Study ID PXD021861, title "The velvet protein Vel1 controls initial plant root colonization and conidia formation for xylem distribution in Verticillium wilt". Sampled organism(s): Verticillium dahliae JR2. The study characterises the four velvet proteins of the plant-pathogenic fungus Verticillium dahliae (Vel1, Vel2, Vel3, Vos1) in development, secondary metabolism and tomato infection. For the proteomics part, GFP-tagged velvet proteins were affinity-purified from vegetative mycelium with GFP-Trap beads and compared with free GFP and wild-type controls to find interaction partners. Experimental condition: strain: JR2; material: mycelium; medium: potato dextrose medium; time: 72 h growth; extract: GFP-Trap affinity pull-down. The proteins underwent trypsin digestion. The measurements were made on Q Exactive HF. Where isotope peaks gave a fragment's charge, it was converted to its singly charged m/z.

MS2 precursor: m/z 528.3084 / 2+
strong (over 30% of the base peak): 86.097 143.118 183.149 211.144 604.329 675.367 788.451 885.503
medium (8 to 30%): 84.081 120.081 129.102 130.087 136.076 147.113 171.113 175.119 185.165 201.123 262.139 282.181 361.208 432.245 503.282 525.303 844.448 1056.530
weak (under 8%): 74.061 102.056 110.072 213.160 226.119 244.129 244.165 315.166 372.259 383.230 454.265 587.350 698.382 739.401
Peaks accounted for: immonium T 74.06, immonium K-17 84.08, immonium L/I 86.10, y1-18 129.10, y1-17 130.09, a2 143.12, y1 147.11, b2 171.11, int(IP-28) 183.15, int(IP) 211.14, y2-18 244.13, y2 262.14, int(PLA) 282.18, int(ATAA) 315.17, y3 361.21, int(PLAT) 383.23, y4 432.25, int(PLATA) 454.27, y5 503.28, int(PLATAA) 525.30, y6 604.33, y7 675.37, y8 788.45, y9 885.50
Candidate: GIPLATAAVDK
Estimated probability: 0.99
Other contenders: nothing close
Calculated monoisotopic mass: 1054.6023 Da; Precursor error: -0.0 ppm; Bonds covered: 9 of 10; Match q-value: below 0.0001; Protein match: Orotate phosphoribosyltransferase (BJF96_g144, A0A2J8CHD8); Location: 84-94; Organism: Verticillium dahliae; Residues whose order the peaks leave open: G1-I2